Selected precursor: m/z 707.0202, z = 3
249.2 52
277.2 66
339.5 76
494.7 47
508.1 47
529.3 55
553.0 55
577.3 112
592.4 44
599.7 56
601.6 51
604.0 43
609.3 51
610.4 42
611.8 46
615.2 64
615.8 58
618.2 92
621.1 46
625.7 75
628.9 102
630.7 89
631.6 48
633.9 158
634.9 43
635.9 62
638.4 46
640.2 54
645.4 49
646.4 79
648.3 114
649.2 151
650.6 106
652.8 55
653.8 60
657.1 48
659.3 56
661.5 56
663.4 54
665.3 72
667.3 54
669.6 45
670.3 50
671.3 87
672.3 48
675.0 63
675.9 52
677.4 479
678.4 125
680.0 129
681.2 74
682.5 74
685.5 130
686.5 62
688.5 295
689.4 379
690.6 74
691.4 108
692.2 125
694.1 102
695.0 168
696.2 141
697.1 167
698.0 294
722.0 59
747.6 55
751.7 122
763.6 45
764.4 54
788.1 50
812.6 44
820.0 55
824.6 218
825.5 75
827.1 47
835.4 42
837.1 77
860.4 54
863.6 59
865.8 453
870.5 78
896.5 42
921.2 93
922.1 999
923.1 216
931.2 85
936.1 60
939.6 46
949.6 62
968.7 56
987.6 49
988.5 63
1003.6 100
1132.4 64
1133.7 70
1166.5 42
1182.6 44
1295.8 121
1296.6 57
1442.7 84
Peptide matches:
1. LYILDYHDVYFPYLER - 60%
2. LYIIDYHDVYFPYLER - 35%
Precursor neutral mass: 2118.039 Da
Assigned peaks, taking the likeliest candidate: y14++ at 922.1 | y5+ at 677.4 | y13++ at 865.8 | y6+ at 824.6 | y5+ iso1 at 678.4 | y11++ at 751.7 | b10+ at 1295.8 | b10++ at 648.3 | y15++ at 1003.6 | b11+ at 1442.7 | y6+ iso1 at 825.5 | b2+ at 277.2 | b11++ at 722.0 | a2+ at 249.2 | y9++ at 601.6 | y7+ at 987.6 | b6-H2O+ at 763.6

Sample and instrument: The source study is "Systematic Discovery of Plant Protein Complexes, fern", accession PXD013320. The sample under study is from Ceratopteris richardii. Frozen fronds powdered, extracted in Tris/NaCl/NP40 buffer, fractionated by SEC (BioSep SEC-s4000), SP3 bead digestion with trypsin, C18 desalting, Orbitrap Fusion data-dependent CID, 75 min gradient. Sample details: run type: fraction series; material: frond extract; extract: native extract, size exclusion chromatography. The protease used was trypsin. For these measurements the instrument was Orbitrap Fusion. MS2 resolution: low (0.5 m/z tolerance).